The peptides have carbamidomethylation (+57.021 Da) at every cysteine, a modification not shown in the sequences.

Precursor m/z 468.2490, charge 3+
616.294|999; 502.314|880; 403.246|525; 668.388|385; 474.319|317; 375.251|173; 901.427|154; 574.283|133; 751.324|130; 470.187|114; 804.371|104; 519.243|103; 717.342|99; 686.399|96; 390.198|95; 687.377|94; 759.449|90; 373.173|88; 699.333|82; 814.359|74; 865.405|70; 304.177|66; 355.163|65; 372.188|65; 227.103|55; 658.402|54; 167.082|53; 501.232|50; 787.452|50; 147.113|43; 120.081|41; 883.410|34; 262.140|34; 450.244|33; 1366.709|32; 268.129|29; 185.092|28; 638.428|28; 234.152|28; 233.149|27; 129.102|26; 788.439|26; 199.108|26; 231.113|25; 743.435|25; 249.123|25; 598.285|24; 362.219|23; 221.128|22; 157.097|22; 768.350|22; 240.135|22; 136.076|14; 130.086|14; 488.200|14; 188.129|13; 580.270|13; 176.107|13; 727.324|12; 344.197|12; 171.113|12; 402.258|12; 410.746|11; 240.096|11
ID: RFVVPSTPEQDK (0.99)
Chemical formula: C62H99N17O20
Monoisotopic mass: 1401.7252 Da
Explained intensity: 84%
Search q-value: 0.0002
Assigned peaks:
immonium F	120.081
y1-H2O	129.102
y1-NH3	130.086
y1	147.113
internal PS-CO	157.097
internal PS-H2O	167.082
internal TP-CO	171.113
internal PS	185.092
internal TP	199.108
internal PE	227.103
y2	262.140
b2	304.177
internal PEQ	355.163
y3-H2O	372.188
y3-NH3	373.173
a3	375.251
y3	390.198
b3	403.246
internal PEQD	470.187
a4	474.319
y4-H2O	501.232
b4	502.314
y4	519.243
y5-H2O	598.285
y5	616.294
a6	658.402
b6-H2O	668.388
b6	686.399
y6-H2O	699.333
y6	717.342
a7	759.449
b7	787.452
y7	804.371
y8-H2O	883.410
y8	901.427

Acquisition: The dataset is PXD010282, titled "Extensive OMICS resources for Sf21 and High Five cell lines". The study's record names Spodoptera frugiperda and Trichoplusia ni. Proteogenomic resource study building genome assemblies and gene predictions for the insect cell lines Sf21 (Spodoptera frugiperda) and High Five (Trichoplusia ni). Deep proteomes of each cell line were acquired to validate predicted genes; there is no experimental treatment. Recorded for this sample: strain: High Five; material: cells; extract: tryptic peptides, high pH reversed-phase prefractionated; method: MaxQuant Andromeda peak list, HCD FTMS. Peptides were produced with trypsin as the protease. Where isotope peaks gave a fragment's charge, it was converted to its singly charged m/z.